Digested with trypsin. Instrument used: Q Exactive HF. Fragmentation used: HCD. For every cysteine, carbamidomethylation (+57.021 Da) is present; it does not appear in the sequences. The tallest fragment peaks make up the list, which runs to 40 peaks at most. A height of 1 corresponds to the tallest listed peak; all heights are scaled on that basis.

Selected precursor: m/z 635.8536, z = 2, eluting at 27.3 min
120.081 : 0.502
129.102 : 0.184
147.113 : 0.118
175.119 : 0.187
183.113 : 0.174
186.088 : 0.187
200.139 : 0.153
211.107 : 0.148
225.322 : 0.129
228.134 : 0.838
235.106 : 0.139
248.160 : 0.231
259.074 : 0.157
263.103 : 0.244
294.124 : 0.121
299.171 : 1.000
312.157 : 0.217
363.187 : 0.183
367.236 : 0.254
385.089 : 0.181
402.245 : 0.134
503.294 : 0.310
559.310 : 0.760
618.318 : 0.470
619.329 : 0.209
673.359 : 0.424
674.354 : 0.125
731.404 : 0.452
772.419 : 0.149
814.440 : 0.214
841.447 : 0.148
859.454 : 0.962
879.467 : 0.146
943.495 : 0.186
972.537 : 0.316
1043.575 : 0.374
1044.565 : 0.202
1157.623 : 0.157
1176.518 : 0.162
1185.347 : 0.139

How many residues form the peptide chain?
The peptide has 12 residues.

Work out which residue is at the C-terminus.
K (lysine).

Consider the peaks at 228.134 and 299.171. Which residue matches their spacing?
It works out to 71.037, which fits alanine (A) (residue mass 71.037).

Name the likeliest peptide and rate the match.
INAISVNPVDTK, probability 99%

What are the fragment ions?
129.102 is y1-18, 147.113 is y1, 186.088 is NA internal, 200.139 is a2, 211.107 is b2-17, 228.134 is b2, 248.160 is y2, 299.171 is b3, 312.157 is PVD internal, 363.187 is y3, 559.310 is y5, 673.359 is y6, 772.419 is y7, 841.447 is y8-18, 859.454 is y8, 972.537 is y9, 1043.575 is y10, 1157.623 is y11

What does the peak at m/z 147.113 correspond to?
That peak, m/z 147.113, is y1: the last residue (K), charge 1+.

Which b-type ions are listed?
b2 and b3.

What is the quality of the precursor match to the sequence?
A theoretical m/z of 635.8537 puts the error at -0.2 ppm.